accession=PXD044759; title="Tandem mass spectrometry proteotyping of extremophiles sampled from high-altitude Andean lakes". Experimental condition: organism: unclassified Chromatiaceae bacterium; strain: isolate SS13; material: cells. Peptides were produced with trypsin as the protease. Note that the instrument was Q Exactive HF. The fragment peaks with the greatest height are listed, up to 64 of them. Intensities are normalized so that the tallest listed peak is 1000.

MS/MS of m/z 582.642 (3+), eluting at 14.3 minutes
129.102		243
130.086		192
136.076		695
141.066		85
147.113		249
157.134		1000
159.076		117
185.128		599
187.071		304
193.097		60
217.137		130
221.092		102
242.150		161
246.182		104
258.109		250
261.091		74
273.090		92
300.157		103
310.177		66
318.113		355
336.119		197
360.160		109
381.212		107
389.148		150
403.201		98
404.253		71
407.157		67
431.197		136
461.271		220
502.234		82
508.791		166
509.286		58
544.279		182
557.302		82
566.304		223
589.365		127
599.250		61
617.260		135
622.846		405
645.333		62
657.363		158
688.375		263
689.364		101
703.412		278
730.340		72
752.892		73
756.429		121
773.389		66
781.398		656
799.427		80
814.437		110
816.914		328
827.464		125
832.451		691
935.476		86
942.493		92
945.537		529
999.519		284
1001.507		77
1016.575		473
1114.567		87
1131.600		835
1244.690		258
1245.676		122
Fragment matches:
147.113 y1 +K
246.182 y2 +V
404.253 y4 +SA
461.271 y5 +G
589.365 y6 +K
703.412 y7 +N
832.451 y8 +E
945.537 y9 +I
1016.575 y10 +A
508.791 y10(2+)
1131.600 y11 +D
566.304 y11(2+)
1244.690 y12 +L
622.846 y12(2+)
688.375 y13(2+) +M
752.892 y14(2+) +E
781.398 y15(2+) +G
816.914 y16(2+) +A
185.128 b2 +LA
242.150 b3 +G
502.234 b5 +EM
730.340 b7 +LD
129.102 y1-18
130.086 y1-17
814.437 y8-18
1114.567 y11-17
557.302 y11-18(2+)
157.134 a2
141.066 int SA-18
159.076 int SA
187.071 int GE
258.109 int AGE
261.091 int EM
300.157 int LDA
318.113 int GEM
360.160 int MLD
389.148 int AGEM
431.197 int GEML
Peptide: LAGEMLDAIENKGSAVK
ID confidence: near certain
Competing matches: none close
PTMs: none
Chemical formula: C74H128N20O26S
Explained intensity: 75%
Cleavages seen: 15 of 16
Measured neutral mass: 1744.904 Da
Order not shown by the fragments: S14-A15